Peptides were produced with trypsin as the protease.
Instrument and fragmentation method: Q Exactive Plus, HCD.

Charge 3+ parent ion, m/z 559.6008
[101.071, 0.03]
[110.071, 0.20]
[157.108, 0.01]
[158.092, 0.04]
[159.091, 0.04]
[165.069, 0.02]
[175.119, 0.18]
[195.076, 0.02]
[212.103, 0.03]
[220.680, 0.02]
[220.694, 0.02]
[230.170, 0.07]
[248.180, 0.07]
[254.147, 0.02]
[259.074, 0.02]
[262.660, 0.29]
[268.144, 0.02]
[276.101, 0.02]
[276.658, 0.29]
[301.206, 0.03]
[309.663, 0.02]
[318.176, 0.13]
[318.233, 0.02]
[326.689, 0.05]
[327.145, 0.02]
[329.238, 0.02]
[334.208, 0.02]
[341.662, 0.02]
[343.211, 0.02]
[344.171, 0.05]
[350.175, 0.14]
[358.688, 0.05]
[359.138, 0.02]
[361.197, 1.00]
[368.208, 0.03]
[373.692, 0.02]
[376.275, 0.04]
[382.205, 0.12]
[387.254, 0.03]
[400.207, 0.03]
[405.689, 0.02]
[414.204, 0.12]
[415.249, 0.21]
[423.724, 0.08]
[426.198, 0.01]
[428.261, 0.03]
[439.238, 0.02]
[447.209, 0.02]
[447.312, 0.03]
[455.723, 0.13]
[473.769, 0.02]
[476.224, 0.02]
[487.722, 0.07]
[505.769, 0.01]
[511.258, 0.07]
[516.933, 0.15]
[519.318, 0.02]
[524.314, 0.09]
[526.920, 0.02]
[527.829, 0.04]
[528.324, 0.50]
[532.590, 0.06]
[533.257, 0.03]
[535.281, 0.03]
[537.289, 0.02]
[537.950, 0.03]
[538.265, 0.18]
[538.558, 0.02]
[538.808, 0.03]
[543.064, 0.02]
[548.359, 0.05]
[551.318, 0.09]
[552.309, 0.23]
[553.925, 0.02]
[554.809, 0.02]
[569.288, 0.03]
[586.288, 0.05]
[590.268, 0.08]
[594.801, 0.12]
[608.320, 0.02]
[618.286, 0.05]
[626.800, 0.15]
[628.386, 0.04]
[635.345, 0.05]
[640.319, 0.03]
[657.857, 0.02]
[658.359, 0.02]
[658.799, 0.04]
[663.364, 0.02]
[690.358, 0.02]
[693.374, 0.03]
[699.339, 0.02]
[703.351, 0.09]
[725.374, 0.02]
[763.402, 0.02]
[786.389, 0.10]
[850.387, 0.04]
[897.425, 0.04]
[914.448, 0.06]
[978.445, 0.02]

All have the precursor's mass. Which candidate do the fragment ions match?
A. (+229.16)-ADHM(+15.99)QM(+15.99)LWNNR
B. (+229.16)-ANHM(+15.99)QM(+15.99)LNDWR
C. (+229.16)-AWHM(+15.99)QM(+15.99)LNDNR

B, peptide (+229.16)-ANHM(+15.99)QM(+15.99)LNDWR. Matched fragment ions of the b and y series: 2 for A, 16 for B and 2 for C.

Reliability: very high, 99%
Ion assignments:
- 101.071: Imm-Q
- 110.071: Imm-H
- 157.108: y1-H2O
- 158.092: y1-NH3
- 159.091: Imm-W
- 175.119: y1
- 230.170: intact tag
- 268.144: b3-NH3(2+)
- 276.101: M(+15.99)Q internal
- 276.658: b3(2+)
- 301.206: b1
- 341.662: b4-NH3(2+)
- 344.171: y2-NH3
- 350.175: b4(2+)
- 361.197: y2
- 387.254: a2
- 405.689: b5-NH3(2+)
- 414.204: b5(2+)
- 415.249: b2
- 476.224: y3
- 487.722: b6(2+)
- 524.314: a3
- 535.281: b3-NH3
- 538.265: parent-CH4SO(3+)
- 552.309: b3
- 553.925: parent-NH3(3+)
- 590.268: y4
- 635.345: b4-CH4SO
- 658.799: b9(2+)
- 699.339: b4
- 703.351: y5
- 763.402: b5-CH4SO
- 786.389: y6-CH4SO
- 850.387: y6
- 914.448: y7-CH4SO
- 978.445: y7